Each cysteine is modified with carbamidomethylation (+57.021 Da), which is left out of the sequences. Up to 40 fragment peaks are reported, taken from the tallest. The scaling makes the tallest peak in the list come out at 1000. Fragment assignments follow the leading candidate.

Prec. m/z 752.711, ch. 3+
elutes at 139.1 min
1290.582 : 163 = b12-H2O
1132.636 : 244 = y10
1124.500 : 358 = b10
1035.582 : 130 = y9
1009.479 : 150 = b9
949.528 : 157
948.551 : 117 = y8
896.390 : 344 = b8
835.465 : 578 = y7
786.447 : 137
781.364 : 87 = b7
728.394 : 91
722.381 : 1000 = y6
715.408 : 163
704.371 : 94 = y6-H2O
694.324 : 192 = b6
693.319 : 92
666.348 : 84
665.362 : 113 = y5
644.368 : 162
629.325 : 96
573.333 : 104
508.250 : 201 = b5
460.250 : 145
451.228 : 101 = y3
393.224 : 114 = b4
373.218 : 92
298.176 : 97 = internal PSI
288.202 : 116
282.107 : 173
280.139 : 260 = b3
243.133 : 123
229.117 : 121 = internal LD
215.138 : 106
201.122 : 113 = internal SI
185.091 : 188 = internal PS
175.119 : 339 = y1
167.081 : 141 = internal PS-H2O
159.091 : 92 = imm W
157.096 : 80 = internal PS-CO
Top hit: AAHLDWSDIDPSILGTLFER
Est. probability: 99%
Modifications: none; Calculated monoisotopic mass: 2255.1222 Da; Matched intensity: 75%; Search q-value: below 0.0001; Observed mass: 2255.111 Da; Stretches of unproven order: A1-H3, T16-L17, F18-E19
Apparently also in the isolation window: ITDGLVEAGLTYAYAAALSTPR (3+, m/z 751.73): b2 = 215.138, y3 = 373.218, y4 = 460.250, y5 = 573.333, y6 = 644.368, y7 = 715.408, y8 = 786.447

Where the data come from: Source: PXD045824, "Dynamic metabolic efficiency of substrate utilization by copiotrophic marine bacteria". The study's record names Alteromonas macleodii and Ruegeria pomeroyi DSS-3. Sample details: strain: DSS-3; material: cells; medium: acetate. Digestion of the proteins employed trypsin. Analysis was carried out on Orbitrap Fusion.